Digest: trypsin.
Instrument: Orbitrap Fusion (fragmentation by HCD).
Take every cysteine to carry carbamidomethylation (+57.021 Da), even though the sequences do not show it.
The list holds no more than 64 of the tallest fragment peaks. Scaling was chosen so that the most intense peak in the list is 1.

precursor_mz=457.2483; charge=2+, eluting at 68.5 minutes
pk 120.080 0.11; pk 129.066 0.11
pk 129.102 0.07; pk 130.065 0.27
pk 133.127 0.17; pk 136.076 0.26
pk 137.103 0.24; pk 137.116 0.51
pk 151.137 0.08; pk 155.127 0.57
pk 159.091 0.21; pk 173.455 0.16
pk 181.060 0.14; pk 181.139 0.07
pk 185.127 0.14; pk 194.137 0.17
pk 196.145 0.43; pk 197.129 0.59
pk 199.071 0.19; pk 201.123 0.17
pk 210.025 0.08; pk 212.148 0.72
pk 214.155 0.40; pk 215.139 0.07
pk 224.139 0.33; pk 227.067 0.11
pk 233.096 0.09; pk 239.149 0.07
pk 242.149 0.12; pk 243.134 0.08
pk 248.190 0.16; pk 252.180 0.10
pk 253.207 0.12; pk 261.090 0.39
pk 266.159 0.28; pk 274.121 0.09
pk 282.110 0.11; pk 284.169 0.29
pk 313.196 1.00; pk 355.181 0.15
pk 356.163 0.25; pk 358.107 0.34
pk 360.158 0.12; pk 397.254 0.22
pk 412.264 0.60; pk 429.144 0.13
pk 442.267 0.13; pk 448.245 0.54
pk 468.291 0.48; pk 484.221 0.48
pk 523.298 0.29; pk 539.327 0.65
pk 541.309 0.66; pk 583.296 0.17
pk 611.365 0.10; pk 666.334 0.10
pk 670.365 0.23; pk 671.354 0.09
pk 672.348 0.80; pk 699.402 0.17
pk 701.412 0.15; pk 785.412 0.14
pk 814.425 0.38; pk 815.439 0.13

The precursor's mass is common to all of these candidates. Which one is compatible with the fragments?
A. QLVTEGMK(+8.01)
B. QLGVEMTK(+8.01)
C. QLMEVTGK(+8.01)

C, peptide QLMEVTGK(+8.01). Matched b and y ions: 4 for A, 3 for B and 7 for C.

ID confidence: almost certain
Fragment assignments: 137.116 is y1-H2O | 155.127 is y1 | 194.137 is y2-H2O | 201.123 is internal VT | 212.148 is y2 | 214.155 is a2 | 224.139 is b2-H2O | 233.096 is internal ME-CO | 242.149 is b2 | 261.090 is internal ME | 313.196 is y3 | 355.181 is b3-H2O | 356.163 is b3-NH3 | 360.158 is internal MEV | 412.264 is y4 | 448.245 is prec-H2O++ | 484.221 is b4-H2O | 523.298 is y5-H2O | 541.309 is y5 | 583.296 is b5-H2O | 672.348 is y6